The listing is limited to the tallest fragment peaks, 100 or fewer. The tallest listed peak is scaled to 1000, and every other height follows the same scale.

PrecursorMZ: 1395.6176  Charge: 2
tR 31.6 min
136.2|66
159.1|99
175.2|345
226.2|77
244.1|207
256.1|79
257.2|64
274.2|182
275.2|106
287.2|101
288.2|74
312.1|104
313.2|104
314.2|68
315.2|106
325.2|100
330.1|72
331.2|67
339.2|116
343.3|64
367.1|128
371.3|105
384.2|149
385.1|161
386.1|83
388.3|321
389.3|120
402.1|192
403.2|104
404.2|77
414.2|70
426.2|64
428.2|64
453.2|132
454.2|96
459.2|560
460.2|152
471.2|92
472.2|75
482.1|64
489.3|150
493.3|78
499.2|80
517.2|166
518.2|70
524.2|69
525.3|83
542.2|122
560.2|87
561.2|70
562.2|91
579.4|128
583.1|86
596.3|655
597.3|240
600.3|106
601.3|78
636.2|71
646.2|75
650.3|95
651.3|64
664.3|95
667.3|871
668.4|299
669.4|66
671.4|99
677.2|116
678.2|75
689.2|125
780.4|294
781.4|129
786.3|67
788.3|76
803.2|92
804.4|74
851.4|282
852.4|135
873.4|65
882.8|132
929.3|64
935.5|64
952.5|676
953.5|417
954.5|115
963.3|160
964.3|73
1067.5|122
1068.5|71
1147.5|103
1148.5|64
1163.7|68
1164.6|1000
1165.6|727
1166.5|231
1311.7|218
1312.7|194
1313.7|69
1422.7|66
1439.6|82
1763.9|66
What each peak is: y1 +R = 175.2, y2 +V = 274.2, y3 +N = 388.3, y4 +A = 459.2, y5 +H = 596.3, y6 +A = 667.3, y7 +I = 780.4, y8 +A = 851.4, y9 +T = 952.5, y10 +D = 1067.5, y11 +P = 1164.6, y12 +F = 1311.7, y13 +Q = 1439.6, b2 +SA = 159.1, b3 +Q = 287.2, b4 +D = 402.1, b5 +S = 489.3, b6 +A = 560.2, b7 +E = 689.2, b8 +N = 803.2, b9 +C[Carbamidomethyl] = 963.3, y2-H2O = 256.1, y3-NH3 = 371.3, y5-NH3 = 579.4, y6-NH3 = 650.3, y13-NH3 = 1422.7, b4-H2O = 384.2, b4-NH3 = 385.1, b5-H2O = 471.2, b6-H2O = 542.2, b7-H2O = 671.4, b8-NH3 = 786.3, y11-NH3 or b11 = 1147.5, y3 isotope = 389.3, y4 isotope = 460.2, y5 isotope = 597.3, y6 isotope = 668.4, y7 isotope = 781.4, y8 isotope = 852.4, y9 isotope = 953.5, b9 isotope = 964.3, y10 isotope = 1068.5, y11 isotope = 1165.6, y12 isotope = 1312.7
Assignment: SAQDSAENC[Carbamidomethyl]PSGM[Oxidation]QFPDTAIAHANVR
Confidence: 0.99
Modifications: carbamidomethylation on C9 and oxidation on M13 | Chemical formula: C113H176N36O43S2 | Explained intensity: 68% | Bond coverage: 21 of 25 | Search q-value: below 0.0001 | Protein: Protein YjdN (yjdN, P16681) | Taxon: Escherichia coli | Neutral mass: 2789.221 Da | Order not shown by the fragments: S1-A2, P10-M13

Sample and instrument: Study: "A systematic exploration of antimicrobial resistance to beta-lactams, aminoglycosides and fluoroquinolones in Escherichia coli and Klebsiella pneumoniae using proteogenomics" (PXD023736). The material is from Escherichia coli. Sample conditions: material: cell pellet; medium: Mueller-Hinton II broth; time: overnight culture. The protein sample was treated with trypsin for digestion. Fragmentation by HCD; spectra measured on Orbitrap Fusion Lumos. Low-resolution MS/MS; allow 0.5 m/z on fragment masses.